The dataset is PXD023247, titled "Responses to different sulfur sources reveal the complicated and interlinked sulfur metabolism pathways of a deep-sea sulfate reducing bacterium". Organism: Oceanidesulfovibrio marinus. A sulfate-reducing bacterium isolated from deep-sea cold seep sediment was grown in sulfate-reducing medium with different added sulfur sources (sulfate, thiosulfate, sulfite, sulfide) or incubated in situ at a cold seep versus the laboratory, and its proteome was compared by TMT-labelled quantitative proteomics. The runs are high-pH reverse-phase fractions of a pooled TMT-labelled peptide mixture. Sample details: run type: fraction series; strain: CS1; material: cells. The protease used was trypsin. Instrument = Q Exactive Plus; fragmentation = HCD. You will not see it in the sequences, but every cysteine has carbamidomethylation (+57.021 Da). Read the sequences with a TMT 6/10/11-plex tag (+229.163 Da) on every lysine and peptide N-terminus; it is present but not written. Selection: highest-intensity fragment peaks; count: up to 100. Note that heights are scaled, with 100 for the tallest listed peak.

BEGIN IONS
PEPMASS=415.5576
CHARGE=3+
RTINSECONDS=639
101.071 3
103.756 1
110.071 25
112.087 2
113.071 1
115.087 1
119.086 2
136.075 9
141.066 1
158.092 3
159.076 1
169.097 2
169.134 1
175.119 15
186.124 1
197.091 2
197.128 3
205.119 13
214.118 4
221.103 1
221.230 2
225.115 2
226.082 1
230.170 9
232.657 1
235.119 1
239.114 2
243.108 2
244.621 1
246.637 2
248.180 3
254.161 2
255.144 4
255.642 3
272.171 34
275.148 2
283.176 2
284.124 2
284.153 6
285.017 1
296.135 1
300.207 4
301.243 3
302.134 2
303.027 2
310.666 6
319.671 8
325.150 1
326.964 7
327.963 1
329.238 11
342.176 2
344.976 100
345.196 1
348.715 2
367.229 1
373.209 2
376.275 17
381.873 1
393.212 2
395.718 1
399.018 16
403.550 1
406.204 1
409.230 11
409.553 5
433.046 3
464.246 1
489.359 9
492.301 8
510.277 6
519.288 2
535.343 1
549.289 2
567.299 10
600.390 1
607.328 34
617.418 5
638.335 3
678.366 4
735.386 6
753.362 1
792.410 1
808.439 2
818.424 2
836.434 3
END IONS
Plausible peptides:
#1 VYDAGTHPR 99%
Modified residues: only the fixed ones
Theoretical neutral mass: 1243.6512 Da
Intensity explained: 53%
Backbone bonds with an ion: 8 of 8
Stretches of unproven order: none
Identified fragments: 272.17 is y2; 607.33 is b3; 110.07 is Imm-H; 175.12 is y1; 205.12 is y3^2+; 409.23 is y3; 329.24 is b1; 567.30 is y5; 230.17 is cleaved tag; 136.08 is Imm-Y; 492.30 is b2; 319.67 is y6^2+; 735.39 is b5; 510.28 is y4; 284.15 is y5^2+; 310.67 is y6-H2O^2+; 409.55 is p-H2O^3+; 678.37 is b4; 255.14 is y2-NH3; 255.64 is y4^2+; 836.43 is b6; 638.34 is y6; 301.24 is a1; 158.09 is y1-NH3; 549.29 is y5-H2O; 275.15 is y5-H2O^2+; 246.64 is y4-H2O^2+; 112.09 is Imm-R-NH3; 254.16 is y2-H2O; 239.11 is int. TH; 808.44 is a6; 818.42 is b6-H2O; 159.08 is int. GT; 141.07 is int. GT-H2O; 296.14 is int. GTH; 235.12 is int. HP; 221.10 is int. TH-H2O; 753.36 is y7